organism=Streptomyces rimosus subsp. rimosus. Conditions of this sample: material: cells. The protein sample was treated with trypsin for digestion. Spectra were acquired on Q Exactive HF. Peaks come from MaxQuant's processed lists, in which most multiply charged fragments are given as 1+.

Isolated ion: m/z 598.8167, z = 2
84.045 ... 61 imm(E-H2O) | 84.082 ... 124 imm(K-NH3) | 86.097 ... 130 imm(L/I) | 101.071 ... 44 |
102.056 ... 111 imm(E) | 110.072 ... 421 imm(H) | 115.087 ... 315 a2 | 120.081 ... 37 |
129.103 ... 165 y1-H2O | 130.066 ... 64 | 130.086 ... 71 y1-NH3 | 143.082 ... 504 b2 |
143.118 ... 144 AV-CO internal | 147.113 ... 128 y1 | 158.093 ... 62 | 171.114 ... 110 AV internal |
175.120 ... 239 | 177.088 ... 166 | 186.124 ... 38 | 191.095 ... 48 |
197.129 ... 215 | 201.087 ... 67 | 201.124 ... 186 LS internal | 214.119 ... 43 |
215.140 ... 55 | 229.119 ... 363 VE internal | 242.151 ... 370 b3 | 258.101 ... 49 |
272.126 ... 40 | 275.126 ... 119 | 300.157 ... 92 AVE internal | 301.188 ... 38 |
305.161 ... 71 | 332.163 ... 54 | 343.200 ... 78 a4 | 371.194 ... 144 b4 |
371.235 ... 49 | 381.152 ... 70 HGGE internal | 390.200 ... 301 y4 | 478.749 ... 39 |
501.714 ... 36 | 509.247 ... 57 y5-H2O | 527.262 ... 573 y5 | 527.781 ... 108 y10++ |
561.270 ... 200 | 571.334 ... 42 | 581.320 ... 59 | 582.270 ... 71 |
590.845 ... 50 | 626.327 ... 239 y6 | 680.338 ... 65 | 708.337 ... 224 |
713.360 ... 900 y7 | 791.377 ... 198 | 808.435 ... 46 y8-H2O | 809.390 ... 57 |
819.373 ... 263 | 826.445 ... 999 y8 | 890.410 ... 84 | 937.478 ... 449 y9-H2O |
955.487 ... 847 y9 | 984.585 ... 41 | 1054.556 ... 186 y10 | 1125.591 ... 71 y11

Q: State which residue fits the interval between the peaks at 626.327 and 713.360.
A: The match is serine (S): gap 87.033, residue mass 87.032.

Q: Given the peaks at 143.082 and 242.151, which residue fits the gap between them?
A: Here the gap is 99.069, a match for valine (V) with its residue mass of 99.068.

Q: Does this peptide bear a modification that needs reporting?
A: None.

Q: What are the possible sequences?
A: AAVELSVHGGEK (99%)

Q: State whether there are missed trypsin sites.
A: Count: 0.